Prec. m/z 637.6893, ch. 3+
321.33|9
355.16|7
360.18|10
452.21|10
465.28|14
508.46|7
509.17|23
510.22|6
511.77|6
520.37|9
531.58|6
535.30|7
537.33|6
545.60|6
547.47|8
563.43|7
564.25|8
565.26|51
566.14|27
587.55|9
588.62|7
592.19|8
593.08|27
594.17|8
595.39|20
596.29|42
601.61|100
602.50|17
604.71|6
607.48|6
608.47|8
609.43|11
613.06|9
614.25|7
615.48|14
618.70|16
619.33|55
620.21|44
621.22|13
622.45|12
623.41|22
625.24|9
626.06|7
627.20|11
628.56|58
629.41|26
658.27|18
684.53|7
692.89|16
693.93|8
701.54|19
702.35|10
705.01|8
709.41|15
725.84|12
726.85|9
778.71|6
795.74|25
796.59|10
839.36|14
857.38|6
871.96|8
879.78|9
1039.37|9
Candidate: VK[Label:13C(6)]PQPPLSDAYLSGMPAK[Label:13C(6)]
Confidence in the match: 99%
Mods: a heavy SILAC label on K2 and a heavy SILAC label on K18
Elemental formula: C74[13C]12H139N21O25S
Theoretical neutral mass: 1910.0374 Da
Mass error: +4.5 ppm
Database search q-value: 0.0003
Protein: Large proline-rich protein BAG6 (Bag6, Q9Z1R2)
Location: 1054-1071
Stretches of unproven order: P3-A10, P16-K18
Fragment ions:
ion	m/z
b11++	601.61
y6	596.29
y5	509.17
b12++	658.27
b13-H2O++	692.89
y7	709.41
y16++	839.36
y4	452.21
b10	1039.37
y3	321.33
b10++	520.37
y7++	355.16
y17+++	604.71
y5 isotope	510.22

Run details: Sample: Mus musculus. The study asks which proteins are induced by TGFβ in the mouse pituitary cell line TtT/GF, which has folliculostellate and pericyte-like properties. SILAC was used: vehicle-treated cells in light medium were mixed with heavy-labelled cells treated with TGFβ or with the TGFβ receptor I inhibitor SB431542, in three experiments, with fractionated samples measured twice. Proteins were cut into peptides with trypsin. Measured on LTQ Orbitrap. Fragments were measured at unit resolution, so match them within 0.5 m/z.